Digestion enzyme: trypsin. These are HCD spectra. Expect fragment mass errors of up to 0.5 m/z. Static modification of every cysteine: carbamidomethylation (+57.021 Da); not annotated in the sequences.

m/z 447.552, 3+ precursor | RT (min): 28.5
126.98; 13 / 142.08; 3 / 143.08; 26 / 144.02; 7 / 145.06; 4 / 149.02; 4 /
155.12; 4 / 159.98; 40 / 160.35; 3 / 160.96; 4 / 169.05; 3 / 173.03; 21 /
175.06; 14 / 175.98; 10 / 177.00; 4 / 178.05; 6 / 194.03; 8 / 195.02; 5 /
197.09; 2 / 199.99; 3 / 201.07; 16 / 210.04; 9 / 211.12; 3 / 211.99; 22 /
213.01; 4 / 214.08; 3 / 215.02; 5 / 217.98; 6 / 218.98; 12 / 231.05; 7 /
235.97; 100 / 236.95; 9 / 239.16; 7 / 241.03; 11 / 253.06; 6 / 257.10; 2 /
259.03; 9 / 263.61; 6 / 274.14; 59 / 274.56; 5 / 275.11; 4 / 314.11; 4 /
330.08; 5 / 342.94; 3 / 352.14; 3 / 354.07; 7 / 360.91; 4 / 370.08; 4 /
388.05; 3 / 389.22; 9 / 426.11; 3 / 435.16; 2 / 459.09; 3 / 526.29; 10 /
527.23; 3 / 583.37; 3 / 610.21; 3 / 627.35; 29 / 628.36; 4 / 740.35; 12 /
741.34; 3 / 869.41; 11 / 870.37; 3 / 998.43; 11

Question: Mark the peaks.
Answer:
mz,ion
175.06,y1 +R
274.14,y2 +V
389.22,y3 +D
526.29,y4 +H
263.61,y4++
627.35,y5 +T
314.11,y5++
740.35,y6 +I
869.41,y7 +E
435.16,y7++
998.43,y8 +E
143.08,b2 +AA
257.10,y2-NH3
610.21,y5-NH3
527.23,y4 M+1
628.36,y5 M+1
741.34,y6 M+1
870.37,y7 M+1

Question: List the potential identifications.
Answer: AAAEEEITHDVR
Certainty: near certain, 99%
Other possibilities: none

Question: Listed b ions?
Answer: b2.

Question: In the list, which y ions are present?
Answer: y1, y2, y3, y4, y5, y6, y7 and y8.

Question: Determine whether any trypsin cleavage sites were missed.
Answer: Count: 0.